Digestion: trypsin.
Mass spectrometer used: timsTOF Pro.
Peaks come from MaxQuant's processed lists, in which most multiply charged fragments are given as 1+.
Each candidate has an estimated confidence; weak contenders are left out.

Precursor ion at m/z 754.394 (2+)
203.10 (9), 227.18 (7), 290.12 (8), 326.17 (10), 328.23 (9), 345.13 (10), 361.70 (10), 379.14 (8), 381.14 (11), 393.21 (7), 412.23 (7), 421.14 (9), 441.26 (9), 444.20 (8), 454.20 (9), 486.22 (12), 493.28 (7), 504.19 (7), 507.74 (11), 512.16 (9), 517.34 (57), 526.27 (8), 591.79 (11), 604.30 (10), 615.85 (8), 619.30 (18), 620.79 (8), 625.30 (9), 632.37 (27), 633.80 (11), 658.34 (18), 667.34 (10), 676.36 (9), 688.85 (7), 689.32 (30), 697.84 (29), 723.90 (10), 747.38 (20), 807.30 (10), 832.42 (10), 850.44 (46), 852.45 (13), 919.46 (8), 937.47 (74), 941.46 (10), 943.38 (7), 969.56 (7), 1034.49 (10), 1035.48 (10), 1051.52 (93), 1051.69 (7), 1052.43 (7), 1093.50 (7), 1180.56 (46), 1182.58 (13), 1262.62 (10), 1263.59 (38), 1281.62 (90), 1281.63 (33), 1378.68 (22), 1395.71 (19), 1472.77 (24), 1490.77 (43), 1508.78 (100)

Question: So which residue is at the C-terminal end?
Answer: Arginine (R).

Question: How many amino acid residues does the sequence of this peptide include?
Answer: Residues: 13.

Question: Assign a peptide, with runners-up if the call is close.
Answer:
1. LLTENSSMDTLKR [confident]

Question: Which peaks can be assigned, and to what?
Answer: 1051.52 = y(9), 1281.62 = y(11), 937.47 = y(8), 517.34 = y(4), 850.44 = y(7), 1180.56 = y(10), 1263.59 = y(11)-H2O, 697.84 = y(12)++, 632.37 = y(5), 658.34 = b(6), 1034.49 = y(9)-NH3, 832.42 = y(7)-H2O, 667.34 = b(12)++, 421.14 = SSMD internal, 526.27 = y(9)++, 919.46 = y(8)-H2O, 688.85 = y(12)-H2O++

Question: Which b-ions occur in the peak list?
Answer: b6 and b12.